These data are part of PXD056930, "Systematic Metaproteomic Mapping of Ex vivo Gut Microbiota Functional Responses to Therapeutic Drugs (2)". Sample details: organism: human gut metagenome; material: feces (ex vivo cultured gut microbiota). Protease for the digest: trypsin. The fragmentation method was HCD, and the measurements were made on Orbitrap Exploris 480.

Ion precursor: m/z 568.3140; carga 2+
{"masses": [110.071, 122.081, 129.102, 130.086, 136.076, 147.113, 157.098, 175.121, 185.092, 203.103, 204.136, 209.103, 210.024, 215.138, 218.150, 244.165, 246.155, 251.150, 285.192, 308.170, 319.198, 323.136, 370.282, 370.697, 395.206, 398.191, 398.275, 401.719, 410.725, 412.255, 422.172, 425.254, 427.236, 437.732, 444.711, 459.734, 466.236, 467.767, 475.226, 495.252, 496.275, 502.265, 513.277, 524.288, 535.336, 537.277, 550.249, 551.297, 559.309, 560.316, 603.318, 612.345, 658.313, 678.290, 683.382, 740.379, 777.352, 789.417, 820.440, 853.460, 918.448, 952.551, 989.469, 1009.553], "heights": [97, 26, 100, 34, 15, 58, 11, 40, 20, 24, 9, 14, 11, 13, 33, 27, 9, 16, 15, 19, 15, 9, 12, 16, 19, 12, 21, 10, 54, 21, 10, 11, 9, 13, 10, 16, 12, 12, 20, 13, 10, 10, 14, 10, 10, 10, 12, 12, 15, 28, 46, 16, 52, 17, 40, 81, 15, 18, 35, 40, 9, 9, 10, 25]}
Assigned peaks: 147.113 = y1, 218.150 = y2, 319.198 = y3, 513.277 = y5, 612.345 = y6, 683.382 = y7, 820.440 = y8, 410.725 = y8++, 203.103 = b2, 524.288 = b5, 129.102 = y1-H2O, 130.086 = y1-NH3, 401.719 = y8-H2O++, 185.092 = b2-H2O, 559.309 = precursor-H2O++, 308.170 = HAV internal, 395.206 = VGHT internal, 110.071 = immonium H
Proposed sequence: TTIHAVGHTAK (99%)
Intensity explained: 42%; Backbone bonds with an ion: 8 of 10; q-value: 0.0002; Precursor neutral mass: 1134.613 Da; Order not fixed by the main ion series: G7-H8